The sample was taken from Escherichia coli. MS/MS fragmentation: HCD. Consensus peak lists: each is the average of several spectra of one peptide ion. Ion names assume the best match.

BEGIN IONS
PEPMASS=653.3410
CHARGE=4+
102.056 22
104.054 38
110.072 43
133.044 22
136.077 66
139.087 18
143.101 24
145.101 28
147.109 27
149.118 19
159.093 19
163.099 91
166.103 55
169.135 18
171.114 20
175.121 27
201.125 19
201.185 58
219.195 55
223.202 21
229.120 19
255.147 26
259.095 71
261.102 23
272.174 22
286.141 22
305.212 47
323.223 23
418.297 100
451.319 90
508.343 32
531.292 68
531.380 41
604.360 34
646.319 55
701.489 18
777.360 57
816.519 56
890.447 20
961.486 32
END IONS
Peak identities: 175.121 -> y1, 272.174 -> y2, 531.292 -> y5, 646.319 -> y6, 777.360 -> y7, 890.447 -> y8, 961.486 -> y9, 418.297 -> b1, 531.380 -> b2, 701.489 -> b4, 816.519 -> b5, 255.147 -> y2-17, 286.141 -> internal GID, 104.054 -> M immonium, 133.044 -> C(cam) immonium, 305.212 -> cleaved tag
Candidates, best first:
- [iTRAQ8plex]-IIGIDLGTTN[Deamidated]SC[Carbamidomethyl]VAIMDGTTPR (99%)
PTMs: an iTRAQ 8-plex tag on the N-terminus, deamidation on N10 and carbamidomethylation on C12
Monoisotopic mass: 2609.3347 Da
Intensity explained: 42%
Backbone bonds with an ion: 11 of 21